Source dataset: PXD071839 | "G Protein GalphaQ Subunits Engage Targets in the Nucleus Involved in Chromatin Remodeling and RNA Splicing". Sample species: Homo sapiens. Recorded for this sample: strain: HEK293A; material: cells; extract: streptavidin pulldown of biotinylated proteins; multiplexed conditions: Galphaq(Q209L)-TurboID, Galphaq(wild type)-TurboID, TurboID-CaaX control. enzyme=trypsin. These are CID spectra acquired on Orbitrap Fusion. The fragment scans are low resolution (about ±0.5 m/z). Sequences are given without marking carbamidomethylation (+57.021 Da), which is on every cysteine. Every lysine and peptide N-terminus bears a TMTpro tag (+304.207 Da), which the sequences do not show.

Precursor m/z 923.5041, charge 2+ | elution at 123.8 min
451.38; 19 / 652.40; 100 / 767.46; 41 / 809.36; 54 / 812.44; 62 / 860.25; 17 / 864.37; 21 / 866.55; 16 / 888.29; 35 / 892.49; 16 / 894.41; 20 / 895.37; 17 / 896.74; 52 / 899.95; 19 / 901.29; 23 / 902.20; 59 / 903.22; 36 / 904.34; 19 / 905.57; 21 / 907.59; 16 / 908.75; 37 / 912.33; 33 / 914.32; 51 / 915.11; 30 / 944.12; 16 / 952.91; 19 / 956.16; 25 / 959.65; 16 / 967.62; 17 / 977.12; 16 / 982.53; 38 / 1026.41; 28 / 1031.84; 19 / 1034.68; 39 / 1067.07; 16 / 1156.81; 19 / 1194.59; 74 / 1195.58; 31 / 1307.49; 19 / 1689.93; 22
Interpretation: FSCIIGPN[Deamidated]GSGK [near certain]
Mods: deamidation on N8
Chemical formula: C69[13C]14H134N16[15N]4O24S
Theoretical neutral mass: 1844.9952 Da
Mass error: -0.8 ppm
Explained intensity: 40%
Protein match: Structural maintenance of chromosomes protein 4 (SMC4, Q9NTJ3)
Protein positions: 108-119
What each peak is: y1 451.38; y4 652.40; y5 767.46; b4 812.44; y6 864.37; b5-H2O 907.59; parent-H2O++ 914.32; b6 982.53; y8 1034.68; b8 1194.59; b8 isotope 1195.58